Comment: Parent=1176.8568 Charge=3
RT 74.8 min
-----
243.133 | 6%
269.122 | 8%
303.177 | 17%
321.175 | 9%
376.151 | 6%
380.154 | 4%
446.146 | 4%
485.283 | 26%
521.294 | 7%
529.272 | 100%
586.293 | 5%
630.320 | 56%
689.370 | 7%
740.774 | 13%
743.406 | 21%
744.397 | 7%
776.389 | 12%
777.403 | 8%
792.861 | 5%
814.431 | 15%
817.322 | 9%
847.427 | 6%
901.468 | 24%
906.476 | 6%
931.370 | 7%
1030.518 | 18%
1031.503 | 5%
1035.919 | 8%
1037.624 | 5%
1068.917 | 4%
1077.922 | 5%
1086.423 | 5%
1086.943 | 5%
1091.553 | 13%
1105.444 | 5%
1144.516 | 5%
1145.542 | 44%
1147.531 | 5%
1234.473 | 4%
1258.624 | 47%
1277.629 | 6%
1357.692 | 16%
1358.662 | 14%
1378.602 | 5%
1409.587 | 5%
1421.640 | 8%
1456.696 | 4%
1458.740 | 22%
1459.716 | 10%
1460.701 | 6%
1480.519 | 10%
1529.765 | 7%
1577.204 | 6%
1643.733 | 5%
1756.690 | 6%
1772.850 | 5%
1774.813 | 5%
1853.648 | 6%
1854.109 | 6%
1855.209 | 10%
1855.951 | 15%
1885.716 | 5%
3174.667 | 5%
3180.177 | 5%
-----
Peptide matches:
1. NDESNKENSSEMDYLENATVIDESALTPEQR (high)
Modifications: none
Theoretical neutral mass: 3527.5482 Da
Explained intensity: 63%
Backbone bonds with an ion: 20 of 30
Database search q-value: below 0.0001
Source protein: Terminal uridylyltransferase 4 (TUT4, Q5TAX3)
Position in protein: 244-274
Taxon: Homo sapiens
Observed mass: 3527.549 Da
Fragment annotation: 303.177 [y2] | 529.272 [y4] | 630.320 [y5] | 743.406 [y6] | 814.431 [y7] | 901.468 [y8] | 1030.518 [y9] | 1145.542 [y10] | 1258.624 [y11] | 1357.692 [y12] | 1458.740 [y13] | 1529.765 [y14] | 1772.850 [y16] | 446.146 [b4] | 817.322 [b7] | 931.370 [b8] | 1105.444 [b10] | 1234.473 [b11] | 740.774 [b13(2+)] | 1756.690 [b15] | 1885.716 [b16] | 1035.919 [b18(2+)] | 1086.423 [b19(2+)] | 1577.204 [y28-NH3(2+)] | 1077.922 [b19-NH3(2+)] | 243.133 [internal LE]

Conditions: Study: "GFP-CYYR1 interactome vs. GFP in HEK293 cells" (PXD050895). Organism(s): Homo sapiens. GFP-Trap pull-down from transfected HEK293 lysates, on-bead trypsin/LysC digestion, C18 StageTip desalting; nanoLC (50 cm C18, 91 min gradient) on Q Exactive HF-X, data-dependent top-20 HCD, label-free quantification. Recorded for this sample: strain: HEK293; material: cell lysate; extract: GFP-Trap affinity pull-down. Enzymatic digestion was performed using trypsin. For these measurements the instrument was Q Exactive HF-X and fragmentation was done by HCD.